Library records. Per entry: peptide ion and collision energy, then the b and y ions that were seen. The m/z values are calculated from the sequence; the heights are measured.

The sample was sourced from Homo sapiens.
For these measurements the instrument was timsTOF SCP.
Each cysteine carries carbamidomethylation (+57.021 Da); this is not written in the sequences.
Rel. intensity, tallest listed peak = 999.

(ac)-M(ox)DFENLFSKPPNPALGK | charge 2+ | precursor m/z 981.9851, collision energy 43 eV
452.149 = 999 = b3, 696.404 = 179 = y7, 793.457 = 683 = y8, 808.318 = 675 = b6, 921.552 = 213 = y9,
955.387 = 632 = b7

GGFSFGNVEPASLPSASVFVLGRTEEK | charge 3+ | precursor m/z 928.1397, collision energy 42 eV
349.151 = 963 = b4, 496.219 = 666 = b5, 553.241 = 232 = b6, 632.848 = 999 = y11^2, 667.283 = 622 = b7,
719.368 = 630 = y6, 760.409 = 717 = y14^2, 766.352 = 630 = b8, 816.951 = 521 = y15^2, 832.452 = 528 = y7,
895.394 = 239 = b9, 944.512 = 782 = y18^2, 1009.034 = 275 = y19^2, 1115.589 = 652 = y21^2, 1144.100 = 673 = y22^2,
1264.690 = 427 = y11

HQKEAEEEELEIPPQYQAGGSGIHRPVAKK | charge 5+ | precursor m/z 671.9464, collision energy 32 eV
555.739 = 584 = b9^2, 594.299 = 276 = b5, 603.857 = 999 = y12^2, 612.281 = 574 = b10^2, 639.375 = 547 = y13^2,
676.802 = 691 = b11^2, 698.467 = 319 = y6, 703.405 = 377 = y14^2, 733.344 = 420 = b12^2, 781.870 = 792 = b13^2,
784.936 = 510 = y15^2, 894.426 = 484 = b15^2, 897.492 = 457 = y17^2, 1110.470 = 218 = b9, 1352.596 = 414 = b11

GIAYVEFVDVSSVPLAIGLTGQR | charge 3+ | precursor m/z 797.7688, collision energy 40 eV
242.150 = 292 = b3, 360.199 = 999 = y3, 372.722 = 400 = y7^2, 405.213 = 347 = b4, 461.247 = 419 = y4,
504.282 = 423 = b5, 513.309 = 716 = y10^2, 562.843 = 752 = y11^2, 574.331 = 356 = y5, 631.352 = 873 = y6,
633.324 = 329 = b6, 649.875 = 203 = y13^2, 699.409 = 153 = y14^2, 744.436 = 661 = y7, 780.393 = 544 = b7,
815.473 = 774 = y8, 879.461 = 279 = b8, 928.557 = 472 = y9, 994.488 = 266 = b9, 1025.610 = 477 = y10,
1093.556 = 297 = b10, 1124.679 = 81 = y11, 1180.589 = 504 = b11, 1298.743 = 166 = y13

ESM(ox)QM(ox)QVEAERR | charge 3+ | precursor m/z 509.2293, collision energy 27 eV
380.209 = 762 = y6^2, 444.238 = 999 = y7^2, 517.756 = 963 = y8^2, 581.785 = 639 = y9^2, 639.211 = 237 = b5,
655.303 = 733 = y10^2, 660.342 = 417 = y5, 698.819 = 870 = y11^2

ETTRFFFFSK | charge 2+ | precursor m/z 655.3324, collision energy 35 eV
234.145 = 978 = y2, 381.213 = 537 = y3, 635.315 = 419 = b5, 675.350 = 344 = y5, 782.383 = 999 = b6,
929.452 = 784 = b7, 1076.520 = 107 = b8, 1163.552 = 354 = b9

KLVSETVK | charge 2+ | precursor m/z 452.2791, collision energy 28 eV
341.255 = 634 = b3, 347.229 = 872 = y3, 428.287 = 721 = b4, 476.271 = 500 = y4, 557.329 = 880 = b5,
563.304 = 833 = y5, 658.377 = 531 = b6, 662.372 = 999 = y6, 757.445 = 365 = b7, 775.456 = 904 = y7

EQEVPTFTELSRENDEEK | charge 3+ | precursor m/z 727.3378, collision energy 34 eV
258.108 = 590 = b2, 387.151 = 930 = b3, 405.198 = 282 = y3, 486.219 = 330 = b4, 634.268 = 409 = y5,
675.313 = 542 = y11^2, 684.320 = 771 = b6, 709.352 = 983 = b12^2, 748.847 = 266 = y12^2, 830.894 = 569 = b14^2,
847.897 = 999 = y14^2, 897.431 = 473 = y15^2, 932.436 = 489 = b8, 961.953 = 441 = y16^2, 1025.982 = 887 = y17^2

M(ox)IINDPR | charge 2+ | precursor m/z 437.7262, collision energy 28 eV
261.127 = 423 = b2, 272.172 = 999 = y2, 374.211 = 324 = b3, 501.242 = 884 = y4, 603.281 = 351 = b5,
614.326 = 593 = y5, 727.410 = 236 = y6

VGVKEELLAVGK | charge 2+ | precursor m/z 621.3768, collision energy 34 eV
256.166 = 999 = b3, 303.203 = 745 = y3, 374.240 = 693 = y4, 384.261 = 574 = b4, 487.324 = 708 = y5,
513.303 = 529 = b5, 600.408 = 597 = y6, 642.346 = 597 = b6, 729.451 = 447 = y7, 755.430 = 686 = b7,
858.493 = 895 = y8, 868.514 = 656 = b8, 939.551 = 418 = b9, 986.588 = 858 = y9, 1038.619 = 462 = b10,
1142.678 = 373 = y11

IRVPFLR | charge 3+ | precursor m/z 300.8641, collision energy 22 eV
270.192 = 659 = b2, 288.203 = 970 = y2, 369.261 = 931 = b3, 394.250 = 999 = y6^2, 435.271 = 941 = y3,
532.324 = 815 = y4, 613.382 = 834 = b5, 631.393 = 592 = y5

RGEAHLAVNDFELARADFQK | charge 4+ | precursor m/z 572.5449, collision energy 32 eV
276.138 = 700 = b5^2, 332.680 = 792 = b6^2, 343.172 = 877 = b3, 368.198 = 847 = b7^2, 414.210 = 505 = b4,
417.733 = 512 = b8^2, 532.268 = 774 = b10^2, 551.268 = 999 = b5, 608.304 = 695 = y5, 612.822 = 573 = y10^2,
670.323 = 853 = b12^2, 727.357 = 500 = y12^2, 735.390 = 451 = b7, 764.405 = 530 = y6, 776.891 = 445 = y13^2,
812.410 = 451 = y14^2, 835.442 = 414 = y7, 948.526 = 165 = y8

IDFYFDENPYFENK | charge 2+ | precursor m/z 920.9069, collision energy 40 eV
376.187 = 447 = b3, 390.198 = 840 = y3, 537.267 = 379 = y4, 539.250 = 870 = b4, 686.318 = 371 = b5,
797.383 = 999 = y6, 801.345 = 711 = b6, 911.426 = 469 = y7, 1040.468 = 726 = y8, 1155.495 = 386 = y9

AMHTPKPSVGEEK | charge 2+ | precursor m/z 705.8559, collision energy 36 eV
340.144 = 999 = b3, 441.191 = 463 = b4, 462.219 = 432 = y4, 561.288 = 359 = y5, 666.339 = 468 = b6,
873.468 = 203 = y8, 970.520 = 364 = y9, 1071.568 = 307 = y10, 1135.556 = 630 = b11, 1208.627 = 333 = y11